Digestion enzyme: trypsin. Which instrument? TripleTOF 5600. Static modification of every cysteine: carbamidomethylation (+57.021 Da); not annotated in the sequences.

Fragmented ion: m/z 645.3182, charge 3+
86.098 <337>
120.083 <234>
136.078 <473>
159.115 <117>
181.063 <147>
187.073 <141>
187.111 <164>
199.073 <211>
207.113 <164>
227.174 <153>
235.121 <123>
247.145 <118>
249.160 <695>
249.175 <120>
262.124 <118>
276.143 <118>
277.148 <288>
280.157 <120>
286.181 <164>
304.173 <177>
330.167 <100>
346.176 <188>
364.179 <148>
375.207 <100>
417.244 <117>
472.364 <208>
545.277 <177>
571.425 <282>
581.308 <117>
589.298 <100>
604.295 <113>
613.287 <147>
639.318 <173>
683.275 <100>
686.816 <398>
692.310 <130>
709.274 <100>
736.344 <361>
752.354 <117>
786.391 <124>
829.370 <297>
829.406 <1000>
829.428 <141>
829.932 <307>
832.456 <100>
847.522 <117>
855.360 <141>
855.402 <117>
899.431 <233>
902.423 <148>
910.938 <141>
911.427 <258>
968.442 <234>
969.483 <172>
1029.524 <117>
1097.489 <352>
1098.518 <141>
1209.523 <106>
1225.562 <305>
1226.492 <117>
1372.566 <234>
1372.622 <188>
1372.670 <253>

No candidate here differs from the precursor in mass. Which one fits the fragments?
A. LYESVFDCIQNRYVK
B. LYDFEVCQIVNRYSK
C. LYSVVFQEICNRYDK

C fits best. The counts of b and y ions that match are 2 for A, 2 for B and 9 for C.

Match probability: 99%
Peak labels:
86.098	Imm-L/I
120.083	Imm-F
136.078	Imm-Y
247.145	int. VF
249.160	a(2)+
346.176	b(3)-H2O+
581.308	y(4)+
613.287	y(9)++
639.318	p-H2O+++
686.816	y(10)++
736.344	y(11)++
829.406	y(13)++
902.423	y(14)-NH3++
910.938	y(14)++
1097.489	y(8)+
1225.562	y(9)+
1372.622	y(10)+